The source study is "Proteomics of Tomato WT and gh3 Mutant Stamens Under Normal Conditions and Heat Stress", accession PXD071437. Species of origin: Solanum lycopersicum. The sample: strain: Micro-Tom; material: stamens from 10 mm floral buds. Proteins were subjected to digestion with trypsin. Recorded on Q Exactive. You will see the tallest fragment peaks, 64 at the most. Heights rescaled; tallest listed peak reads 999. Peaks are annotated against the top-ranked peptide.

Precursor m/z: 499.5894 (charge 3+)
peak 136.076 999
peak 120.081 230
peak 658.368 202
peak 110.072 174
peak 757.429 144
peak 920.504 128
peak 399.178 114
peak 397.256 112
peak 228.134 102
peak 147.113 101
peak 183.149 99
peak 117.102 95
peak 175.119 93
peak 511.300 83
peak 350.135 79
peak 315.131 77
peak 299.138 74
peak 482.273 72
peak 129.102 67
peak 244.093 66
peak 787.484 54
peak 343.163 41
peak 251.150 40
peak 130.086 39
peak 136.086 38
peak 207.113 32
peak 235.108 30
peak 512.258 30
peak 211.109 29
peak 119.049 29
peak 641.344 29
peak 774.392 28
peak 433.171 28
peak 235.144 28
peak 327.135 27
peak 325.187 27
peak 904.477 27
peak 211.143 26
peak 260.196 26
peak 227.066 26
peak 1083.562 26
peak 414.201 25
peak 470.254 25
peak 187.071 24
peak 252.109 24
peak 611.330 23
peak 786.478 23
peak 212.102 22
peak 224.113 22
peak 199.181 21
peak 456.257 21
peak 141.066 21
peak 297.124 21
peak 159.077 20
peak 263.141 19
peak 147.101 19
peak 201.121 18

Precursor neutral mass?
1495.746 Da. Working: subtract the proton mass 1.00728 from the m/z, then multiply by 3.

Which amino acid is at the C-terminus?
Lysine, written K.

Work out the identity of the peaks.
147.11  y1 +K
260.20  y2 +L
397.26  y3 +H
511.30  y4 +N
658.37  y5 +F
757.43  y6 +V
920.50  y7 +Y
1083.56  y8 +Y
228.13  b2 +VQ
343.16  b3 +D
414.20  b4 +A
129.10  y1-H2O
130.09  y1-NH3
641.34  y5-NH3
211.11  b2-NH3
159.08  int(DA-CO)
187.07  int(DA)
207.11  int(AY-CO)
224.11  int(NH-CO)
235.11  int(AY)
235.14  int(YV-CO)
244.09  int(QD)
251.15  int(HL)
252.11  int(NH)
263.14  int(YV)
299.14  int(YY-CO)
315.13  int(QDA)
327.14  int(YY)
350.14  int(DAY)
399.18  int(FNH)
110.07  imm H
120.08  imm F
136.08  imm Y

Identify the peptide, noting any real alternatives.
1. VQDAYYVFNHLK	99%